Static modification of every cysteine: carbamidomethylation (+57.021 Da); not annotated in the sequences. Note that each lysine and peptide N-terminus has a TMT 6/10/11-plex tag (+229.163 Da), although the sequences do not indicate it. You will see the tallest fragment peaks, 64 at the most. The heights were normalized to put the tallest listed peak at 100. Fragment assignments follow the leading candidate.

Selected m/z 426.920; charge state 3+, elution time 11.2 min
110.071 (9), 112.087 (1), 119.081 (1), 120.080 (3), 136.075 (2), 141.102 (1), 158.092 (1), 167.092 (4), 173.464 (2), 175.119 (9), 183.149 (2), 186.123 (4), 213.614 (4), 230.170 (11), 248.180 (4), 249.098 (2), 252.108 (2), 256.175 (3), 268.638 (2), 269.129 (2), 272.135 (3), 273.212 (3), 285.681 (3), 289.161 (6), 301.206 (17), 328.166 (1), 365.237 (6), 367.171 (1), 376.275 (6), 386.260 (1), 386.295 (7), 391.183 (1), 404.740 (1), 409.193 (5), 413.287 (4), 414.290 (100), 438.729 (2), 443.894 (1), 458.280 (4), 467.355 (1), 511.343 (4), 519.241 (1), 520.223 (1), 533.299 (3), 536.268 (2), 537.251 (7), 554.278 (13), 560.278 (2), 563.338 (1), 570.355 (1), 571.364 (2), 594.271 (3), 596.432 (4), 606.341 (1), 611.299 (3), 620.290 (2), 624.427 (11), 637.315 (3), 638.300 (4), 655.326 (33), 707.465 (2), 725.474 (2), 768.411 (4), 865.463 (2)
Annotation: immonium H = 110.071, immonium R-17 = 112.087, y1-17 = 158.092, y1 = 175.119, y3(2+) = 213.614, tag ion = 230.170, HN internal = 252.108, y4-17(2+) = 269.129, y2-17 = 272.135, a1 = 273.212, y2 = 289.161, b1 = 301.206, y5(2+) = 328.166, TQH internal = 367.171, a2 = 386.295, y3-17 = 409.193, b2 = 414.290, b3 = 511.343, y4-18 = 536.268, y4-17 = 537.251, y4 = 554.278, a4 = 596.432, b4 = 624.427, y5-18 = 637.315, y5-17 = 638.300, y5 = 655.326, b5-18 = 707.465, b5 = 725.474, y6 = 768.411, y7 = 865.463
Interpretation: ALPITQHNR
Estimated confidence: 0.99
Share of listed intensity explained: 77% | Cleavages seen: 8 of 8 | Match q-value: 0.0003 | Protein match: Pre-mRNA-splicing factor SYF1 (CTHT_0033880, G0S620) | Observed mass: 1277.738 Da | Order not fixed by the main ion series: none

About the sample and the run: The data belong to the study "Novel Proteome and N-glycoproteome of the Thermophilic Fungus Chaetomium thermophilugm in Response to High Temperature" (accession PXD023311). Organism of origin: Thermochaetoides thermophila. Sample details: strain: CGMCC 3.17990; material: mycelium; medium: CCM medium; time: 3 days growth; temperature: 30, 50 and 55 °C mixed in one TMT set; fraction: 7. enzyme=trypsin. Measured on Q Exactive Plus (HCD).